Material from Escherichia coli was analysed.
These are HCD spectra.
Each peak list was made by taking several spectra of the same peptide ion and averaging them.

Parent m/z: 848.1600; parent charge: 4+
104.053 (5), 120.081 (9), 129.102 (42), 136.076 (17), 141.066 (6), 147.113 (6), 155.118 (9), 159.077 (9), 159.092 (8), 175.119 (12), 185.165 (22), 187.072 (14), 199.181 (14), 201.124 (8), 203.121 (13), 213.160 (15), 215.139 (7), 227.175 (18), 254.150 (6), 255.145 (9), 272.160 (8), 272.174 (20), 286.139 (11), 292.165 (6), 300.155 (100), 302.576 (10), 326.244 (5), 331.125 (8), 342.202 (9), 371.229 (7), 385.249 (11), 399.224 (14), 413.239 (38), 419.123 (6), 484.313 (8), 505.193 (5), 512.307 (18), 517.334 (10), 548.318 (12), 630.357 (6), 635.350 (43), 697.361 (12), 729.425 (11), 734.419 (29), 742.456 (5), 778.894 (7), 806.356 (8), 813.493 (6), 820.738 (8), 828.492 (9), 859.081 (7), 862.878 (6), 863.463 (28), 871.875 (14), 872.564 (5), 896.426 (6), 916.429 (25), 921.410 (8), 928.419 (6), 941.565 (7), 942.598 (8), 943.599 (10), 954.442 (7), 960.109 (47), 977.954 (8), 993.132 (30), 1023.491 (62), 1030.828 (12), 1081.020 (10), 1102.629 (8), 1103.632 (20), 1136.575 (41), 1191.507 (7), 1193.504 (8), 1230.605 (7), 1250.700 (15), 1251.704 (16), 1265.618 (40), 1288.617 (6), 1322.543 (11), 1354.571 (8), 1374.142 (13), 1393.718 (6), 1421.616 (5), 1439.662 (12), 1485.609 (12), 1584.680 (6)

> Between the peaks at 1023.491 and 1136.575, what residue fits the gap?
The gap amounts to 113.084; the matching residue is leucine or isoleucine (L/I) at residue mass 113.084.

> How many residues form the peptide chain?
Length: 28 residues.

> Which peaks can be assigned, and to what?
175.119 is y1, 272.174 is y2, 548.318 is y4, 635.350 is y5, 734.419 is y6, 863.463 is y7, 1023.491 is y8, 1136.575 is y9, 1265.618 is y10, 1393.718 is y11, 697.361 is y11 2+, 778.894 is y12 2+, 1081.020 is y17 2+, 1230.605 is y19 2+, 820.738 is y19 3+, 859.081 is y20 3+, 1374.142 is y22 2+, 916.429 is y22 3+, 1439.662 is y23 2+, 960.109 is y23 3+, 993.132 is y24 3+, 1030.828 is y25 3+, 187.072 is b2, 300.155 is b3, 413.239 is b4, 512.307 is b5, 255.145 is y2-NH3, 159.077 is a2, 272.160 is a3, 385.249 is a4, 484.313 is a5, 185.165 is internal LV-CO, 199.181 is internal IL-CO, 213.160 is internal LV, 227.175 is internal IL, 292.165 is internal YK, 326.244 is internal ILV, 342.202 is internal DIL, 371.229 is internal KEL, 419.123 is internal MGDD, 104.053 is imm(M), 120.081 is imm(F), 136.076 is imm(Y), 159.092 is imm(W)

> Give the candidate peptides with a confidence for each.
ADILVMGDDWLGRFDEYKELC[+57.0215]EVSYLPR
Probability: 99%

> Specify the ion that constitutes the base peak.
The ion at m/z 300.155 is b3, corresponding to the first 3 residues (ADI), charge 1+.

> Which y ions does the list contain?
y1, y2, y4, y5, y6, y7, y8, y9, y10, y11, y12, y17, y19, y20, y22, y23, y24 and y25.

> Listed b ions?
b2, b3, b4 and b5.